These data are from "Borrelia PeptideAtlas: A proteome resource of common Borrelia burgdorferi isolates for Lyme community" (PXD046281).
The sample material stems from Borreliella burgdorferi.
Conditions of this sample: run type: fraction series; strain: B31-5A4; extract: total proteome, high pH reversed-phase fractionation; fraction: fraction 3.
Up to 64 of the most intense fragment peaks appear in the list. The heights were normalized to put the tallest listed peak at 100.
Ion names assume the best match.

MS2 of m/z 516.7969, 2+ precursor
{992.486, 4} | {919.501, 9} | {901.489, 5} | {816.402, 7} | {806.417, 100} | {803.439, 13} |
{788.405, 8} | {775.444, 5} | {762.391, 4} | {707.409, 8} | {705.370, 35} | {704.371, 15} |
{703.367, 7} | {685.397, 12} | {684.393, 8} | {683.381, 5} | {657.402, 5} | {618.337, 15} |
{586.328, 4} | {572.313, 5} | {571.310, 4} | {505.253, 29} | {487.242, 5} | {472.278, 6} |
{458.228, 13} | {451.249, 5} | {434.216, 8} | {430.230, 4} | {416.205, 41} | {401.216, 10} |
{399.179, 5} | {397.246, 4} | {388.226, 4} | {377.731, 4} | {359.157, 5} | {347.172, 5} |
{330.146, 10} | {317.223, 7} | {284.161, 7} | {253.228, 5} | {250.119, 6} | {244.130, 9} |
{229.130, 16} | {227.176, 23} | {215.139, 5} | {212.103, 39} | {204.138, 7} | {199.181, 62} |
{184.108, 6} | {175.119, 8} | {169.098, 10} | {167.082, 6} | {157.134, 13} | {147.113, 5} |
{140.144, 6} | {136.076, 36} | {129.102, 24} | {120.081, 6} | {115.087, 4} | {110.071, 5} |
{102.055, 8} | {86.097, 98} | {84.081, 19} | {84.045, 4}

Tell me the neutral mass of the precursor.
1031.579 Da, calculated as (m/z − 1.00728) × 2.

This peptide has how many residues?
The peptide is 9 residues long.

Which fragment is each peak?
175.119,y1
434.216,y3
505.253,y4
618.337,y5
705.370,y6
806.417,y7
919.501,y8
227.176,b2
416.205,y3-H2O
487.242,y4-H2O
788.405,y7-H2O
901.489,y8-H2O
451.249,y8-H2O 2+
397.246,b4-H2O
199.181,a2
215.139,int. LT
86.097,imm L/I

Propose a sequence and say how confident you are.
LLTSIAW[Oxidation]GR 0.99